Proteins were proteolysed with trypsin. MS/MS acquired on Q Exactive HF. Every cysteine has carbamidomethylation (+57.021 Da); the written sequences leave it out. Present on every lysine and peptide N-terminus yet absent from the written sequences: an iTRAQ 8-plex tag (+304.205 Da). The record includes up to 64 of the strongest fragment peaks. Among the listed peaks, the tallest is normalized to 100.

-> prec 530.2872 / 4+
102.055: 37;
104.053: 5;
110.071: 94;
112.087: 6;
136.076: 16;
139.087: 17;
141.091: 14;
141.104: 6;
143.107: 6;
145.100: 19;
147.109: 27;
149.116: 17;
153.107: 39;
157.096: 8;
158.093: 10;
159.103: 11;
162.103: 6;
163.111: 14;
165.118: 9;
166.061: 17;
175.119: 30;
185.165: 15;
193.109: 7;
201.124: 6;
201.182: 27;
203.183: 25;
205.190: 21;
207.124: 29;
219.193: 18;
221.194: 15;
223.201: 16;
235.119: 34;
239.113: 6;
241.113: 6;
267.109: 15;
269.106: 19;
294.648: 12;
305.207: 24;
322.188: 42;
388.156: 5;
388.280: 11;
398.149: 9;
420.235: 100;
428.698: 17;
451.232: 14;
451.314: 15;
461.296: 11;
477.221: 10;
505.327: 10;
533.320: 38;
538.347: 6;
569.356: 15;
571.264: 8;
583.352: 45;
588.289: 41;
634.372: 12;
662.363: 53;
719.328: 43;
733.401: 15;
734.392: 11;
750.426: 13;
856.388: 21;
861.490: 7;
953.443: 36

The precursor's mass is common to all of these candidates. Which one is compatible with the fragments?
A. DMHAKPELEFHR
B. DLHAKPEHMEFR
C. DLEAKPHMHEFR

The answer is C.

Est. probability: 99%
Fragment annotation: 102.06 (imm. E); 104.05 (imm. M); 110.07 (imm. H); 112.09 (imm. R-NH3); 158.09 (y1-NH3); 175.12 (y1); 207.12 (int PH-CO); 235.12 (int PH); 239.11 (int HE-CO); 241.11 (int HM-CO); 267.11 (int HE); 269.11 (int HM); 294.65 (y4++); 322.19 (y2); 398.15 (int MHE); 420.24 (b1); 428.70 (y6++); 451.23 (y3); 477.22 (y7++); 505.33 (a2); 533.32 (b2); 571.26 (y4-NH3); 583.35 (b5++); 588.29 (y4); 634.37 (a3); 662.36 (b3); 719.33 (y5); 733.40 (b4); 856.39 (y6); 953.44 (y7)